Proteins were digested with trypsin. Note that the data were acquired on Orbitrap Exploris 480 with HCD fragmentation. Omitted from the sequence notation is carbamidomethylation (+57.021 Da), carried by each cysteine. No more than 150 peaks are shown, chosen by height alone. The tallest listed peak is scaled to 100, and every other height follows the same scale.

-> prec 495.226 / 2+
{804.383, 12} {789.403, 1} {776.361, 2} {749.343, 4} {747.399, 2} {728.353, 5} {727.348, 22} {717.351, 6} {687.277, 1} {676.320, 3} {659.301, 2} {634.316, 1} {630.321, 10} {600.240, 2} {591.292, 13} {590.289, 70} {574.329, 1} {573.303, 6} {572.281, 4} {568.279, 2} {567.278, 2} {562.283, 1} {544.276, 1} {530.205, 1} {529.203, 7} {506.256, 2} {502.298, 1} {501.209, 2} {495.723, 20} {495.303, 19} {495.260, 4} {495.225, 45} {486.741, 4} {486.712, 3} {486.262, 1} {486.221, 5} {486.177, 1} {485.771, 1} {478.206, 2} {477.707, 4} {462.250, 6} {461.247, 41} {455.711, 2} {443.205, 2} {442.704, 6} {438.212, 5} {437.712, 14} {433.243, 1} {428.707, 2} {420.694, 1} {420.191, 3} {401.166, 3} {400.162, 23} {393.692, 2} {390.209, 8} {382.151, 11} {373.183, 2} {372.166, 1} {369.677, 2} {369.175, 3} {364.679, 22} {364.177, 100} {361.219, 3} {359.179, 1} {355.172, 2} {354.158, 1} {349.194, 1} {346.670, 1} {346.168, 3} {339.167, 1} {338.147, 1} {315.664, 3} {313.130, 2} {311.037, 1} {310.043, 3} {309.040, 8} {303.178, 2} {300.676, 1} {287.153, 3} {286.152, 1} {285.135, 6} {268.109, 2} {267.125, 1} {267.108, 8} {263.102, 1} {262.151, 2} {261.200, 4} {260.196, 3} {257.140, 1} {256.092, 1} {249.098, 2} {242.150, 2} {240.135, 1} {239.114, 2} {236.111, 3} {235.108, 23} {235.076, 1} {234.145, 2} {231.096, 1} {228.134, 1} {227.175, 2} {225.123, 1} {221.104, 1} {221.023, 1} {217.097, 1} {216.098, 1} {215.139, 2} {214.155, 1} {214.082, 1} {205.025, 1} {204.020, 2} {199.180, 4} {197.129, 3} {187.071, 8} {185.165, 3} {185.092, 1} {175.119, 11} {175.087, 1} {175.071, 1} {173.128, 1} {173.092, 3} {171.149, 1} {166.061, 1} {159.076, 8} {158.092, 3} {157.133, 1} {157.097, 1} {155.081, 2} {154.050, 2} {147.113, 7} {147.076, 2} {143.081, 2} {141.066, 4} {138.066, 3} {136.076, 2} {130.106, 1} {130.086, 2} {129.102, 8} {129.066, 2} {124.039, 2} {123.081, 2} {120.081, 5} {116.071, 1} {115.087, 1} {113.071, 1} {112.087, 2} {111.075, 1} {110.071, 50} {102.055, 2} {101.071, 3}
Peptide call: DFHEASQR, probability 99%
Formula: C41H60N14O15; Monoisotopic mass: 988.4363 Da; Intensity explained: 70%; Backbone bonds with an ion: 7 of 7; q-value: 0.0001; Neutral mass: 988.437 Da; Order not shown by the fragments: none
Fragment assignments:
101.071 → imm(Q)
102.055 → imm(E)
110.071 → imm(H)
111.075 → imm(H) iso1
112.087 → imm(R-NH3)
120.081 → imm(F)
141.066 → internal AS-H2O
158.092 → y1-NH3
159.076 → internal AS
175.119 → y1
216.098 → internal SQ
235.108 → a2
236.111 → a2 iso1
239.114 → internal HE-CO
249.098 → internal HE-H2O
257.140 → internal FH-CO
263.102 → b2
267.108 → internal HE
268.109 → internal HE iso1
285.135 → internal FH
286.152 → y2-NH3
303.178 → y2
338.147 → internal HEA
355.172 → y6-H2O^2
364.177 → y6^2
364.679 → y6^2 iso1
372.166 → a3
373.183 → y3-NH3
382.151 → b3-H2O
390.209 → y3
400.162 → b3
401.166 → b3 iso1
428.707 → y7-H2O^2
437.712 → y7^2
438.212 → y7^2 iso1
461.247 → y4
462.250 → y4 iso1
486.221 → precursor-H2O^2
486.712 → precursor-NH3^2
495.225 → precursor^2
495.723 → precursor^2 iso1
501.209 → a4
529.203 → b4
530.205 → b4 iso1
572.281 → y5-H2O
590.289 → y5
591.292 → y5 iso1
600.240 → b5
687.277 → b6
727.348 → y6
728.353 → y6 iso1